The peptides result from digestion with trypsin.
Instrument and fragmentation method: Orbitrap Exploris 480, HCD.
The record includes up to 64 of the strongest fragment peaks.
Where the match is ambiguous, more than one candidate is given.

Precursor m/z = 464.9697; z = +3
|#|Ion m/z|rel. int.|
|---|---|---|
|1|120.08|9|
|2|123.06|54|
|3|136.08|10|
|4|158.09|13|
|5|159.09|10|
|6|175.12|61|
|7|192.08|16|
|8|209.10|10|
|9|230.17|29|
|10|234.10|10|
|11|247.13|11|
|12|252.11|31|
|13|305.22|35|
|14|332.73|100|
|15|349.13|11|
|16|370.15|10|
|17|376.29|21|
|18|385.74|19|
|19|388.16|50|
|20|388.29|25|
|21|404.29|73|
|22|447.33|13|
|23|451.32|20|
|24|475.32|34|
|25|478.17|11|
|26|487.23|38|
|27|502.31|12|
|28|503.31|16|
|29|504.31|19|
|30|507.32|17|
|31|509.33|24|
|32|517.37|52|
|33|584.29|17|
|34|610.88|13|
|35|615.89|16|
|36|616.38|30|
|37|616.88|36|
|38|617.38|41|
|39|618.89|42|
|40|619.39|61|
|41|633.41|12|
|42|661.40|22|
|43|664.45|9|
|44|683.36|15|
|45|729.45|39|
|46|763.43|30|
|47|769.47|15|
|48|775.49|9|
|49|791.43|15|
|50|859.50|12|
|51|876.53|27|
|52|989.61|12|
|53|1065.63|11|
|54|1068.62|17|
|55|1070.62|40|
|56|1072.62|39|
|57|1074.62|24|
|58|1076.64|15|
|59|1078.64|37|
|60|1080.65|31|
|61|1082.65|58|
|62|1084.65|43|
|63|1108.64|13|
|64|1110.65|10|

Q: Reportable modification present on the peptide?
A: Yes: a TMTpro tag on the N-terminus and a TMTpro tag on K6.

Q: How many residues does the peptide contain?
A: It contains 7 residues.

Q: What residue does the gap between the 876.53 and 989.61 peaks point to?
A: Gap: 113.08 | Match: leucine or isoleucine (L/I) | Residue mass: 113.08

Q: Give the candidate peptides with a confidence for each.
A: (+304.21)-VLPDGK(+304.21)R
ID confidence: 85%
Competing matches: none of these (confidence 15%)

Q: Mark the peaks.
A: 158.09 = y1-NH3; 175.12 = y1; 305.22 = whole tag; 332.73 = y3²⁺; 376.29 = a1; 404.29 = b1; 517.37 = b2; 664.45 = y3; 729.45 = b4; 859.50 = y5-NH3; 876.53 = y5; 989.61 = y6

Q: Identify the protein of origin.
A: Angio-associated migratory cell protein (Aamp, J3QN89), residues 225 to 231.

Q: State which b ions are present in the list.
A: b1, b2 and b4.